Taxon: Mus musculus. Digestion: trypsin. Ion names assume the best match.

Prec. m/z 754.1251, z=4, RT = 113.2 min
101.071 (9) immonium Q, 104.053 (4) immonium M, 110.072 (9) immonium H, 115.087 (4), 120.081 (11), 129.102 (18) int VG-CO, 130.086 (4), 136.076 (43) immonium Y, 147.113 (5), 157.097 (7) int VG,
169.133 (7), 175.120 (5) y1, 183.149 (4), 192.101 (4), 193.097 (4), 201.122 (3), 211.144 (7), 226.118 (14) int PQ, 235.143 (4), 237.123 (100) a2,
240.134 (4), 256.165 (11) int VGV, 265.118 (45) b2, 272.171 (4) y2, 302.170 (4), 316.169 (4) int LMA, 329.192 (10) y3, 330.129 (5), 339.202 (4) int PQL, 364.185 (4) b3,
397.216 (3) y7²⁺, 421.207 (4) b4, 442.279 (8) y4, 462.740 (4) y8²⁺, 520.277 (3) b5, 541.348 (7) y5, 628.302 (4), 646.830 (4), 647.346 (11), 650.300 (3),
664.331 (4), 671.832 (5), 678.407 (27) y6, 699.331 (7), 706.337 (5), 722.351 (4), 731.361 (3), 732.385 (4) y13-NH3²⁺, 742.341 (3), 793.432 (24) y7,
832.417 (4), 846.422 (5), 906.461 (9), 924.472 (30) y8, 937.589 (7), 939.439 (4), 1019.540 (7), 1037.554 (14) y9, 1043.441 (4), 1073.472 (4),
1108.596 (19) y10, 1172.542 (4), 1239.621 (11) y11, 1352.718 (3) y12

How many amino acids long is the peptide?
Length: 28 residues.

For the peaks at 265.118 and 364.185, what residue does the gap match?
Between the peaks lies a gap of 99.067, matching valine (V), for which the residue mass is 99.068.

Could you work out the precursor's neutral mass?
The calculation (m/z − 1.00728) × 4 returns 3012.471 Da.

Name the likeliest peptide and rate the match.
TYVGVVDGEKEGDSPQLMAIMN[+0.9840]HVLGPR (prob. 0.99)

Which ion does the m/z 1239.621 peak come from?
m/z 1239.621 is due to y11, that is, the last 11 residues (MAIMNHVLGPR), charge 1+.

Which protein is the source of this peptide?
Villin-1 (Vil1, Q62468), residues 206 to 233.

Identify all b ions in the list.
b2, b3, b4 and b5.